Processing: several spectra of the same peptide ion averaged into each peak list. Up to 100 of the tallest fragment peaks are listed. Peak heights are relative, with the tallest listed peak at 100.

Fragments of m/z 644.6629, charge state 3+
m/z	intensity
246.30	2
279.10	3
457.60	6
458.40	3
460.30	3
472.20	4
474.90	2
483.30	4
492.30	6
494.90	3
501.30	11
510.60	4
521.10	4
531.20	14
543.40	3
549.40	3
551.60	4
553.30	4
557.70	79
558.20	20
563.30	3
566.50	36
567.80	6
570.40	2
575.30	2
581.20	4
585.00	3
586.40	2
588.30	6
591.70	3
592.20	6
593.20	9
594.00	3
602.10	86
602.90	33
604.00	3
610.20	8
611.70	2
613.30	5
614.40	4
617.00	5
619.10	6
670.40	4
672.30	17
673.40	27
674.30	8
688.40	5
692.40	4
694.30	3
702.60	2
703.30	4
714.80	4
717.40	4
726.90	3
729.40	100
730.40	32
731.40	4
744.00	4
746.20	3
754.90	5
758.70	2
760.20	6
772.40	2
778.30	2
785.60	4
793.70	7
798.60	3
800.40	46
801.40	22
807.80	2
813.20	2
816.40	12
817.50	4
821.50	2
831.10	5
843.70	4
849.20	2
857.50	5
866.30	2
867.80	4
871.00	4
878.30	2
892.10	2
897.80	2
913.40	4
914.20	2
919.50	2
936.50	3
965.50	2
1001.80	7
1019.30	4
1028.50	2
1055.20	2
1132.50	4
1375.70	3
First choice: LSPEM(ox)VSASTLAGDPITAR (99%)
PTMs: oxidation on M5 | Molecular formula: C81H138N22O30S | Share of listed intensity explained: 59% | Cleavages seen: 8 of 18 | Source protein: Phosphoglucomutase (pgm, P36938) | Organism: Escherichia coli | Stretches of unproven order: L1-V6, A8-T10, I16-R19
Peaks accounted for: 729.40 (y7+), 602.10 (b12++), 557.70 (b11-H2O++ or y5+), 800.40 (y8+), 566.50 (b11++), 730.40 (y7+ isotope), 673.40 (b6+), 801.40 (y8+ isotope), 672.30 (y6+), 501.30 (b10-H2O++), 593.20 (b12-H2O++), 674.30 (b6+ isotope), 760.20 (b7+), 1132.50 (b11+), 913.40 (y9+), 1375.70 (b14+), 460.30 (y4+)

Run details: Organism: Escherichia coli. Fragmentation technique: CID. Low-resolution MS/MS; allow 0.5 m/z on fragment masses.